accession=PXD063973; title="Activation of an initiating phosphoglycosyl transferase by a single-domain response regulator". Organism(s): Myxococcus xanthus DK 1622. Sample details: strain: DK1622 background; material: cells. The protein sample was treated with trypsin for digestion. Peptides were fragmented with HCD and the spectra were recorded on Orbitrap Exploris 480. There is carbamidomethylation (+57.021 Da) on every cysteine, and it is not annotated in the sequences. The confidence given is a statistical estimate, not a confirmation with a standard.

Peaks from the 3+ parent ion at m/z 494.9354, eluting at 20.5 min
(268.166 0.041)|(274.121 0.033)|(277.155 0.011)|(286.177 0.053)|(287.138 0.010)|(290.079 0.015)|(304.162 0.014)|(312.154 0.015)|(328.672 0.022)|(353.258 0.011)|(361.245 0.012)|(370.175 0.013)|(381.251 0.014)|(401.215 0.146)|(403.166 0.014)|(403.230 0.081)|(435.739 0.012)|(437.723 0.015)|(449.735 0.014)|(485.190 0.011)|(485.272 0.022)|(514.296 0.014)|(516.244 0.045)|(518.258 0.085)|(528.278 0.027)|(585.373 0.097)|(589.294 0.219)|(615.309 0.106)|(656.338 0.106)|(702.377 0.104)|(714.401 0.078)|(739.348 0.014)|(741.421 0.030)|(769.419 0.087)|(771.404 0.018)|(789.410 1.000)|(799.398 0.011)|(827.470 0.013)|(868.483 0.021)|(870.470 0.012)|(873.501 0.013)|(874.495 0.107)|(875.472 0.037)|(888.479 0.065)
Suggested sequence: EREIQIVVDPER [99%]
Formula: C63H107N19O22 | Precursor error: +0.4 ppm | Matched intensity: 22% | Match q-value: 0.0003
Labelled peaks: y2 +ER at 304.16 | y3 +P at 401.22 | y4 +D at 516.24 | y5 +V at 615.31 | y7 +IV at 827.47 | b4 at 528.28 | b5 +Q at 656.34 | b5^2 at 328.67 | b6 +I at 769.42 | b7 +V at 868.48 | y2-NH3 at 287.14 | a6 at 741.42 | internal-VDP at 312.15
Looks chimeric with: VVSLADVER [z=2] - b3 at 286.18 | y3 at 403.23 | y4 at 518.26 | y5 at 589.29 | y6 at 702.38 | y7 at 789.41 | y8 at 888.48